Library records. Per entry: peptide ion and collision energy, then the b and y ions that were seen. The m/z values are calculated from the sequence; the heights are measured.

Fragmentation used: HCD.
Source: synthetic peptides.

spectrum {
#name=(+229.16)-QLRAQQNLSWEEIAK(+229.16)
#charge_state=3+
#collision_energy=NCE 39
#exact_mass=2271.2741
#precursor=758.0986
mass/charge;norm. int.;label
314.211;0.070;b3^2
349.729;0.030;b4^2
358.229;0.190;b1
376.276;0.680;y1
413.758;0.090;b5^2
447.313;1.000;y2
471.313;0.100;b2
477.788;0.160;b6^2
534.809;0.790;b7^2
560.397;0.440;y3
591.351;0.330;b8^2
627.414;0.040;b3
634.867;0.490;b9^2
689.440;0.390;y4
698.451;0.020;b4
727.907;0.110;b10^2
792.428;0.250;b11^2
818.482;0.290;y5
826.510;0.060;b5
856.950;0.240;b12^2
913.492;0.040;b13^2
949.010;0.020;b14^2
954.568;0.040;b6
958.034;0.020;y14^2
1004.561;0.120;y6
1068.611;0.090;b7
1091.593;0.090;y7
1181.695;0.020;b8
1268.727;0.060;b9
}

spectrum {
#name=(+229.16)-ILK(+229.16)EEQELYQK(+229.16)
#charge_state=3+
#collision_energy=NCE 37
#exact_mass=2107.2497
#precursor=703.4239
mass/charge;norm. int.;label
343.254;0.400;b1
376.276;0.490;y1
407.302;0.120;b3^2
456.338;0.200;b2
471.823;0.220;b4^2
504.334;0.450;y2
536.344;0.360;b5^2
600.374;0.430;b6^2
664.895;1.000;b7^2
667.398;0.550;y3
721.437;0.450;b8^2
780.482;0.310;y4
802.969;0.160;b9^2
813.596;0.050;b3
826.967;0.100;y9^2
866.998;0.090;b10^2
883.509;0.230;y10^2
909.524;0.150;y5
942.639;0.050;b4
1037.583;0.120;y6
1071.681;0.070;b5
1166.625;0.090;y7
1199.740;0.050;b6
1295.668;0.070;y8
1328.783;0.110;b7
1441.867;0.050;b8
1604.930;0.030;b9
}

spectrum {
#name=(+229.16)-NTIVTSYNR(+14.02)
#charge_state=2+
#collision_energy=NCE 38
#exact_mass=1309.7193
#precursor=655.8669
mass/charge;norm. int.;label
189.135;1.000;y1
303.178;0.070;y2
344.213;0.630;b1
445.261;0.580;b2
553.273;0.080;y4
558.345;0.470;b3
654.321;0.150;y5
657.413;0.330;b4
753.389;0.170;y6
758.461;0.140;b5
845.493;0.140;b6
866.473;0.100;y7
967.521;0.130;y8
1008.556;0.030;b7
1122.599;0.070;b8
}